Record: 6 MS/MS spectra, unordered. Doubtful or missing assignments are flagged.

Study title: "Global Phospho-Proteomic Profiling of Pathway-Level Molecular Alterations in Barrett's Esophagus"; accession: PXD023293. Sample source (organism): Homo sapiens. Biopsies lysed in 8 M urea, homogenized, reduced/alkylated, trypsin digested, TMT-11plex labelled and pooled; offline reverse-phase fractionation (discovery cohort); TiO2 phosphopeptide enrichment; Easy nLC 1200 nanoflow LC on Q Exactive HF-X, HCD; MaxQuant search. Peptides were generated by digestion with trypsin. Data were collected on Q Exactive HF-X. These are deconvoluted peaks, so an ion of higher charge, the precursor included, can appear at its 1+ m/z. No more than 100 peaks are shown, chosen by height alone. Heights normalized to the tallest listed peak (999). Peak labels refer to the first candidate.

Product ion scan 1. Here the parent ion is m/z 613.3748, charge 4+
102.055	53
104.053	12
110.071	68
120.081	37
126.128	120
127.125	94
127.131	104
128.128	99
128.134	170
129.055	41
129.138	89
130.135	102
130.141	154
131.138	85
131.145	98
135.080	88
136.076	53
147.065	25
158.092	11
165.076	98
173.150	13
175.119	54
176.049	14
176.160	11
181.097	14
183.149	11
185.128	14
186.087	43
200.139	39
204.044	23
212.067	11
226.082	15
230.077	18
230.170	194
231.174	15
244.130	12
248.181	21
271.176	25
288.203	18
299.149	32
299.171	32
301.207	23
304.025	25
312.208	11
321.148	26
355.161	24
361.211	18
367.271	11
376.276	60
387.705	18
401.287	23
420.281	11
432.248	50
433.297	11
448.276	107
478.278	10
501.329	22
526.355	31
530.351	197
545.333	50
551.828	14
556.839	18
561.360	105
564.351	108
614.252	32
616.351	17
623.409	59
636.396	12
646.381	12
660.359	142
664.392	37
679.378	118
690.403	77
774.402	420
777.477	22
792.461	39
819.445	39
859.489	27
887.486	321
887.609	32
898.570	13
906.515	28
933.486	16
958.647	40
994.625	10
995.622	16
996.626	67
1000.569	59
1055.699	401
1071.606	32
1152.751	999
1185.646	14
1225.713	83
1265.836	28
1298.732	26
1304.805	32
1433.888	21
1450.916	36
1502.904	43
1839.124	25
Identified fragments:
ion	m/z
y1 +K(tmt)	376.276
y2 +G	433.297
y3 +P	530.351
y4 +K(tmt)	887.609
y5 +A	958.647
y6 +P	1055.699
y7 +P	1152.751
y8 +L	1265.836
y10 +AN	1450.916
b1 +(tmt)-M	361.211
b2 +A	432.248
b3 +L	545.333
b4 +D	660.359
b5 +N	774.402
b6 +L	887.486
b7 +L	1000.569
b8 +A	1071.606
b9 +N	1185.646
b10 +L	1298.732
y10-NH3	1433.888
a6	859.489
int. AN-CO	158.092
int. AL	185.128
int. AN	186.087
int. DN	230.077
int. LAN	299.171
int. PAK(tmt)	526.355
int. PPAK(tmt)	623.409
int. PPAK(tmt)PG	777.477
immonium M	104.053
whole tag	230.170
reporter	126.128
reporter	127.125
reporter	127.131
reporter	128.128
reporter	128.134
reporter	129.138
reporter	130.135
reporter	130.141
reporter	131.138
reporter	131.145
whole tag 13C	231.174
Match: (tmt)-MALDNLLANLPPAK(tmt)PGK(tmt) (prob. 0.99)
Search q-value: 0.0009
Organism: Homo sapiens

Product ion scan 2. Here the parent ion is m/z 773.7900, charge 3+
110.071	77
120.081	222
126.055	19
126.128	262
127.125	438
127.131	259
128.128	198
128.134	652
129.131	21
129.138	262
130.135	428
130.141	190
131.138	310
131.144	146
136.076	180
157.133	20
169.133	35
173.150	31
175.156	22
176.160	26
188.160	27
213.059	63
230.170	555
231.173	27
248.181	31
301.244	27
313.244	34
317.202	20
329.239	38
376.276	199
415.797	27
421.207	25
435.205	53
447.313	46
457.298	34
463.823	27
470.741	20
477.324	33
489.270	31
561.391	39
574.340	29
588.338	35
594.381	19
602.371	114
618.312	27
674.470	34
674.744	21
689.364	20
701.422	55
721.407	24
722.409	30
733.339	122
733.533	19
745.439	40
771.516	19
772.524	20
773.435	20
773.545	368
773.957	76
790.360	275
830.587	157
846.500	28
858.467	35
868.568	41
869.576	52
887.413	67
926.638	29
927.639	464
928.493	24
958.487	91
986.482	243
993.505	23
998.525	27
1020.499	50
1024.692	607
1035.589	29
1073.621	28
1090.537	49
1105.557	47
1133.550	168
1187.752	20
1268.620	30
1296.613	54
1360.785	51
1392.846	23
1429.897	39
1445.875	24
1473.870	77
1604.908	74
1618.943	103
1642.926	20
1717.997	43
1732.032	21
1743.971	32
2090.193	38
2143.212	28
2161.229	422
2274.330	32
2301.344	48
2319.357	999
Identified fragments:
ion	m/z
y1 +K(tmt)	376.276
y3 +PE	602.371
y5 +ML	846.500
y8 +GGI	1073.621
y12	1732.032
b1 +(tmt)-S	317.202
b5	689.364
b10	1360.785
b11 +I	1473.870
b12 +M	1604.908
b13 +L	1717.997
a11	1445.875
prec	2319.357
whole tag	230.170
reporter	126.128
reporter	127.125
reporter	127.131
reporter	128.128
reporter	128.134
reporter	129.131
reporter	129.138
reporter	130.135
reporter	130.141
reporter	131.138
reporter	131.144
whole tag 13C	231.173
Match: (tmt)-SAAETVTK(tmt)GGIMLPEK(tmt) (prob. 0.90)
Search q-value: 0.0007
Organism: Homo sapiens

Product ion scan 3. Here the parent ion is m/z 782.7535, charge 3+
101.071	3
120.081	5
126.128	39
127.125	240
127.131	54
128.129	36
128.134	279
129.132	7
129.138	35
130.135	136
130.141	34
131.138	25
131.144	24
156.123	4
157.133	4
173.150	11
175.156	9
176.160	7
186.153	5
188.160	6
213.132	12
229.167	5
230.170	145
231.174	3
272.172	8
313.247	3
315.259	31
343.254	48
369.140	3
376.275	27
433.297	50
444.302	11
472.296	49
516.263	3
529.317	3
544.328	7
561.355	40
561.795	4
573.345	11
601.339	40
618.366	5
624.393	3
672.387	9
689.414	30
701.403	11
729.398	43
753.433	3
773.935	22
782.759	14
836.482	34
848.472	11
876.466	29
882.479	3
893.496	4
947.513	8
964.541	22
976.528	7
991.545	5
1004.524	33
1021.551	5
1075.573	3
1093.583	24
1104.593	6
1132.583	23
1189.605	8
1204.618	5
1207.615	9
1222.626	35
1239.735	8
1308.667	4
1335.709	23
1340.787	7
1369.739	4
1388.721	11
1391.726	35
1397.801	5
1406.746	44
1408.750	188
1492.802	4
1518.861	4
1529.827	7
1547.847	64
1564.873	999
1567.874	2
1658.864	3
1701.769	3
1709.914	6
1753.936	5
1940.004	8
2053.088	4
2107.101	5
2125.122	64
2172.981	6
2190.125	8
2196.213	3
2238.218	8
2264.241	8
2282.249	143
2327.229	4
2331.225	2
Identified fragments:
ion	m/z
y1 +K(tmt)	376.275
y3 +FT	624.393
y4 +E	753.433
y5 +E	882.479
y6 +K(tmt)	1239.735
y7 +T	1340.787
b1 +(tmt)-L	343.254
b3 +GE	529.317
y10-CH4SO	1567.874
y12-CH4SO	1753.936
y14-CH4SO	1940.004
b11-CH4SO	1529.827
b12-CH4SO	1658.864
a1	315.259
prec^3	782.759
immonium F	120.081
whole tag	230.170
reporter	126.128
reporter	127.125
reporter	127.131
reporter	128.129
reporter	128.134
reporter	129.132
reporter	129.138
reporter	130.135
reporter	130.141
reporter	131.138
reporter	131.144
whole tag 13C	231.174
Match: (tmt)-LGEGEGSM(ox)TK(tmt)EEFTK(tmt) (prob. 0.60)

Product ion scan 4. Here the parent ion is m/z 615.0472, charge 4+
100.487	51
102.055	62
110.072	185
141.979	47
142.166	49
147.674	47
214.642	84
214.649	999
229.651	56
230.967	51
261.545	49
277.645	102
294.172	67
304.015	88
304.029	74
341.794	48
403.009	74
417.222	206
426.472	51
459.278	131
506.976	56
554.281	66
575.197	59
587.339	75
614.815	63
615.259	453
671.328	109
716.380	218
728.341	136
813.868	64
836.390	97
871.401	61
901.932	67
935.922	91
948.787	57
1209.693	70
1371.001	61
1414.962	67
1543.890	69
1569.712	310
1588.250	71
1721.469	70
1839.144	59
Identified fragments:
ion	m/z
y4	417.222
y5 +H	554.281
y5^2	277.645
y13^2	728.341
y14 +N	1569.712
y16^2 +AT	871.401
y17^2 +E	935.922
b2 +(tmt)-QT	459.278
b3 +Q	587.339
b4 +E	716.380
b14^2	901.932
immonium E	102.055
immonium H	110.072
Match: (tmt)-QTQEATNDQNRGTETHGQGR (prob. 0.90)
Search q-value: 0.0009
Organism: Homo sapiens

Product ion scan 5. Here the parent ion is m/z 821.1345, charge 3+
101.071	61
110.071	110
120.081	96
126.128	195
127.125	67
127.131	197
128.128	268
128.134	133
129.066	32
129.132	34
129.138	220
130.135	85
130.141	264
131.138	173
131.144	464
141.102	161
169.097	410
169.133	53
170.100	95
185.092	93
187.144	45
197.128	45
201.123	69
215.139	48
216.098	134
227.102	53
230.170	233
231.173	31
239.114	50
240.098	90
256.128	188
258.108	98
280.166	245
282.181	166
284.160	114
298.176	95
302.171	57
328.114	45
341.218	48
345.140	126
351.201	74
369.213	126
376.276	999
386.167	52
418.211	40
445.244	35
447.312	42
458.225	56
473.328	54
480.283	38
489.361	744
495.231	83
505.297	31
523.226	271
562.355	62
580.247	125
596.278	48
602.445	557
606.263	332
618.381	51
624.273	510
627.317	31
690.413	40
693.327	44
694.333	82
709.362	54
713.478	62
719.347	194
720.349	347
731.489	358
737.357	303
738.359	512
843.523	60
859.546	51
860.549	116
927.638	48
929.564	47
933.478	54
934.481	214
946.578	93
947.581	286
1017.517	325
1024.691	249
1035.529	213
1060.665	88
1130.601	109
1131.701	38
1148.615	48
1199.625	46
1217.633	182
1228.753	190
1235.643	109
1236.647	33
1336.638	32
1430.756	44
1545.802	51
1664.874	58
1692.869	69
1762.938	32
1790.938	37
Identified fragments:
ion	m/z
y1 +K(tmt)	376.276
y2 +L	489.361
y3 +L	602.445
y4 +E	731.489
y5 +Q	859.546
y6 +S	946.578
b2 +(ac)-SQ	258.108
b3 +Q	386.167
b4 +H	523.226
b5 +T	624.273
b6 +L	737.357
b8 +PV	933.478
y4-H2O	713.478
b2-H2O	240.098
b5-H2O	606.263
b6-H2O	719.347
a4	495.231
a5	596.278
a6	709.362
int. PA-CO	141.102
int. PA	169.097
int. PV-CO	169.133
int. SP	185.092
int. TL-CO	187.144
int. PV	197.128
int. VT	201.123
int. TL	215.139
int. SQ	216.098
int. HT	239.114
int. SPA	256.128
int. PVT-H2O	280.166
int. PAL	282.181
int. TLS-H2O	284.160
int. PVT	298.176
int. TLS	302.171
int. SQE	345.140
int. LSPA	369.213
int. LSQE	458.225
immonium Q	101.071
immonium H	110.071
whole tag	230.170
reporter	126.128
reporter	127.125
reporter	127.131
reporter	128.128
reporter	128.134
reporter	129.132
reporter	129.138
reporter	130.135
reporter	130.141
reporter	131.138
reporter	131.144
int. PA 13C	170.100
whole tag 13C	231.173
Match: (ac)-SQQHTLPVTLSPALSQELLK(tmt) (prob. 0.99)
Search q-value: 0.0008
Organism: Homo sapiens

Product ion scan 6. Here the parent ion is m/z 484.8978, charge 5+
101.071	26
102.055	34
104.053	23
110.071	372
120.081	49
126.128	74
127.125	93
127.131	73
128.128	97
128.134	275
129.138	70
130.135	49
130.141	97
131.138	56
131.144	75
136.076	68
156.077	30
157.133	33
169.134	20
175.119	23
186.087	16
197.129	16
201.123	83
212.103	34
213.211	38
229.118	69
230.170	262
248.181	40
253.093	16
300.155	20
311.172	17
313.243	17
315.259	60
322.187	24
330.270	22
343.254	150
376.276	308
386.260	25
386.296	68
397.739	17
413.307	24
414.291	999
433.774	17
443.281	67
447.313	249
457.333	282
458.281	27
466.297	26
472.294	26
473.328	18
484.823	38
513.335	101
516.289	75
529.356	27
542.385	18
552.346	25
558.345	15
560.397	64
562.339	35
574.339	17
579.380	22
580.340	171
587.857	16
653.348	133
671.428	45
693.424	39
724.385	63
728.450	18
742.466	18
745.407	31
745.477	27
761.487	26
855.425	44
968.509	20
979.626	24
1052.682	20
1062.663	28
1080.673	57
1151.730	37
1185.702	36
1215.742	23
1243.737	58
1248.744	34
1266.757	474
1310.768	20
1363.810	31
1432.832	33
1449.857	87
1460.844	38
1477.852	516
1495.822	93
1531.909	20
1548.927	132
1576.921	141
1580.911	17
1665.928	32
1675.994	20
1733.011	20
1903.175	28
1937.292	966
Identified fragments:
ion	m/z
y1 +K(tmt)	376.276
y2 +A	447.313
y3 +L	560.397
y5 +GQ	745.477
b3 +(tmt)-GGV	443.281
b4 +H	580.340
b5 +L	693.424
b6^2 +T	397.739
b7 +K(tmt)	1151.730
b8 +D	1266.757
b9 +P	1363.810
b10 +N	1477.852
b11 +V	1576.921
b12 +V	1675.994
b13 +G	1733.011
y3-H2O	542.385
y4-NH3	671.428
y5-NH3	728.450
b8-H2O	1248.744
a4	552.346
a10	1449.857
a11	1548.927
int. PNV	311.172
int. TK(tmt)D	574.339
immonium Q	101.071
immonium H	110.071
whole tag	230.170
reporter	126.128
reporter	127.125
reporter	127.131
reporter	128.128
reporter	128.134
reporter	129.138
reporter	130.135
reporter	130.141
reporter	131.138
reporter	131.144
Match: (tmt)-GGVHLTK(tmt)DPNVVGQLAK(tmt) (prob. 0.99)
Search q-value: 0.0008
Organism: Homo sapiens